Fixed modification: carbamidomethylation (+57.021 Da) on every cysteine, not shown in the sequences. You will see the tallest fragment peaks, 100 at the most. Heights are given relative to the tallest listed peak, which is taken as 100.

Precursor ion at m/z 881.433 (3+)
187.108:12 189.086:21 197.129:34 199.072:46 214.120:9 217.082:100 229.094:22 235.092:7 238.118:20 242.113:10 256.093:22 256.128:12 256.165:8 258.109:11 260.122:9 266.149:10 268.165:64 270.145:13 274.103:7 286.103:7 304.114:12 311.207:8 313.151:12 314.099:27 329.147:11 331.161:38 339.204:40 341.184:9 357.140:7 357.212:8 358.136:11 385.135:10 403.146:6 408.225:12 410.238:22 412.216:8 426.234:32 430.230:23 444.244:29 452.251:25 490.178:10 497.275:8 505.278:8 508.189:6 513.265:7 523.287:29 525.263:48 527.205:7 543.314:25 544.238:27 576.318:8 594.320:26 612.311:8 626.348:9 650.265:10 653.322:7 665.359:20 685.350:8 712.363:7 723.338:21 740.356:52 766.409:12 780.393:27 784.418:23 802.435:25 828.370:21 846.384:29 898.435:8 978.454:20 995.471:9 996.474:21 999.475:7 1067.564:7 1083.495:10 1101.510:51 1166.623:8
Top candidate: VSTAALTGTPVSVNNEPSAPVAAADSES
Confidence: 90%
Mods: none
Calculated mass: 2641.2719 Da
Intensity explained: 54%
Bonds covered: 9 of 27
Order not fixed by the main ion series: V1-S2, T3-A5, T7-T9, P10-E16, P17-A19, P20-V21, A24-S26, E27-S28
Labelled peaks:
m/z 235.092: y2 +ES
m/z 508.189: y5 +ADS
m/z 650.265: y7 +AA
m/z 846.384: y9 +PV
m/z 1101.510: y12 +PSA
m/z 187.108: b2 +VS
m/z 430.230: b5 +TAA
m/z 543.314: b6 +L
m/z 802.435: b9 +TGT
m/z 217.082: y2-H2O
m/z 304.114: y3-H2O
m/z 490.178: y5-H2O
m/z 828.370: y9-H2O
m/z 1083.495: y12-H2O
m/z 270.145: b3-H2O
m/z 341.184: b4-H2O
m/z 412.216: b5-H2O
m/z 626.348: b7-H2O
m/z 784.418: b9-H2O
m/z 214.120: internal-AAA
m/z 238.118: internal-GTP-H2O
m/z 242.113: internal-STA-H2O
m/z 256.093: internal-ADS-H2O
m/z 256.128: internal-GTP
m/z 256.165: internal-AAL
m/z 258.109: internal-AAD
m/z 260.122: internal-STA
m/z 268.165: internal-APV
m/z 274.103: internal-ADS
m/z 329.147: internal-AAAD
m/z 331.161: internal-STAA
m/z 339.204: internal-APVA
m/z 357.212: internal-TAAL
m/z 358.136: internal-NNE
m/z 403.146: internal-ADSE
m/z 410.238: internal-PVAAA
m/z 452.251: internal-PSAPV
m/z 497.275: internal-PVSVN
m/z 523.287: internal-PSAPVA

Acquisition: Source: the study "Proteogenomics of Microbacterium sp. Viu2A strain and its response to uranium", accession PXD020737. Species: Microbacterium sp. Sample details: strain: Viu2A. The enzyme used for digestion was trypsin. Measured on Q Exactive HF.